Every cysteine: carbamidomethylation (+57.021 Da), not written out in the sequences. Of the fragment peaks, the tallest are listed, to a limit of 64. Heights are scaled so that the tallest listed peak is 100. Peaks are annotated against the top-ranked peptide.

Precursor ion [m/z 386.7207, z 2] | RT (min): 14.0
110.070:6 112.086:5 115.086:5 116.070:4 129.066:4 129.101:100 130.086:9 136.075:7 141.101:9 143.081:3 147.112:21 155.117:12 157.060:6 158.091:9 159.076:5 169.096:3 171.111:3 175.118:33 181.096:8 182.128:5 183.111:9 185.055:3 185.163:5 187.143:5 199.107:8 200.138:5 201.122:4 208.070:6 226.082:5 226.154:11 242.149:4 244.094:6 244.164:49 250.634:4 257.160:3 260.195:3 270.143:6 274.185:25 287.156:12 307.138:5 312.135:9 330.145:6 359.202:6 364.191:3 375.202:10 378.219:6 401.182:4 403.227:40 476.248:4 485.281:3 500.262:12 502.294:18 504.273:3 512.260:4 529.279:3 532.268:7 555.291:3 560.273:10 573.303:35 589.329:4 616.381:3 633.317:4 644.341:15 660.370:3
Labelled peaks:
129.101  y1-H2O
244.164  y2
573.303  y5
147.112  y1
644.341  y6
287.156  y5 2+
226.154  y2-H2O
375.202  y3
130.086  y1-NH3
312.135  internal-PTM-H2O
183.111  b2-NH3
330.145  internal-PTM
270.143  internal-APT
200.138  b2
182.128  b2-H2O
476.248  y4
401.182  internal-APTM
555.291  y5-H2O
529.279  b5
Putative IDs: {"KAPTMPK": "99%"}
Modifications: none
Cleavages seen: 6 of 6
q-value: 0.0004

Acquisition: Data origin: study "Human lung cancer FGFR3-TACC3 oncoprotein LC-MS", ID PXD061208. The origin of the sample is Homo sapiens. Proteolysis was carried out with trypsin. The measurements used Orbitrap Exploris 480 as the mass spectrometer and HCD for fragmentation.